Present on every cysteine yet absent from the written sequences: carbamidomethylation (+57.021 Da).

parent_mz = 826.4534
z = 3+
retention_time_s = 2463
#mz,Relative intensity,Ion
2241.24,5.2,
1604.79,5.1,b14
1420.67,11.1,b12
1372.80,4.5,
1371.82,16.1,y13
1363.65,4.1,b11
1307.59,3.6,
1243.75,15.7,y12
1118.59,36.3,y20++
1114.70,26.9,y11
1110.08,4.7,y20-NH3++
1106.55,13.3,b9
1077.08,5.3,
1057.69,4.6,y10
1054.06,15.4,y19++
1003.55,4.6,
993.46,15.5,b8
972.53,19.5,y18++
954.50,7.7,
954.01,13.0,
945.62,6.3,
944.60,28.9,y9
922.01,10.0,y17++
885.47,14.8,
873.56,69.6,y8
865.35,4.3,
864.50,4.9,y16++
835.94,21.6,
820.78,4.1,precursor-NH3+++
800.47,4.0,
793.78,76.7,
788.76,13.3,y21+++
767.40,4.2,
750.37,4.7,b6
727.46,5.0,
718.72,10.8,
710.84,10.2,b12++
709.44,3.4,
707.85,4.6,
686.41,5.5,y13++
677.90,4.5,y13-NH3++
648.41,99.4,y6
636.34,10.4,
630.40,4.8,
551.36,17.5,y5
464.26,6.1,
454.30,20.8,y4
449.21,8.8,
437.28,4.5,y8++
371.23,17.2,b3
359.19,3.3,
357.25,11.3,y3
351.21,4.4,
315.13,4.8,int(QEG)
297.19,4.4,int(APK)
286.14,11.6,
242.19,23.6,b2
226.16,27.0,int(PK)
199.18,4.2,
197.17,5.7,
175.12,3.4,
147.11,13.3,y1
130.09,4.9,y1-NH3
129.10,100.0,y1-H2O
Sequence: IKEYTDENIQEGLAPKPPPPIK, probability 99%
Modifications: none
Elemental formula: C113H181N27O35
Calculated mass: 2476.3213 Da
Error: +6.9 ppm
Share of listed intensity explained: 73%
Observed mass: 2476.338 Da

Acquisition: organism=Homo sapiens. The spectra were recorded with HCD fragmentation.